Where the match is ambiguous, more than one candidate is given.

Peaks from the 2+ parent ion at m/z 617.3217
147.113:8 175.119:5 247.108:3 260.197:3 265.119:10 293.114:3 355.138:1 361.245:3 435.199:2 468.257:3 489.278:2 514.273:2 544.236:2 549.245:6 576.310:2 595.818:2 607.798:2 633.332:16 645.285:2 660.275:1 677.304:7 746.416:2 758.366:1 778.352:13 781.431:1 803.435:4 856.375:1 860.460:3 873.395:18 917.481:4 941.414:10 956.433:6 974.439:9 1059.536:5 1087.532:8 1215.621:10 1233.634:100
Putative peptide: REEETLDTIK (prob. 0.99)
Modified residues: none; Share of listed intensity explained: 59%; Bonds covered: 6 of 9; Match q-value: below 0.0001; Residues whose order the peaks leave open: R1-E4
Peaks accounted for:
147.113: y1
260.197: y2
361.245: y3
544.236: b4
645.285: b5
758.366: b6
856.375: b7-NH3
873.395: b7
956.433: b8-H2O
974.439: b8
1059.536: a9
1087.532: b9
1233.634: prec

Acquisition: In terms of species, the sample is from Mus musculus. Experimental condition: material: RNA pull-down eluate from differentiated neuronal cell lysate; extract: desthiobiotinylated RNA affinity purification. Digestion enzyme: trypsin. The mass spectrometer used for acquisition was Q Exactive HF. Note that fragments of known charge are reported as if singly charged.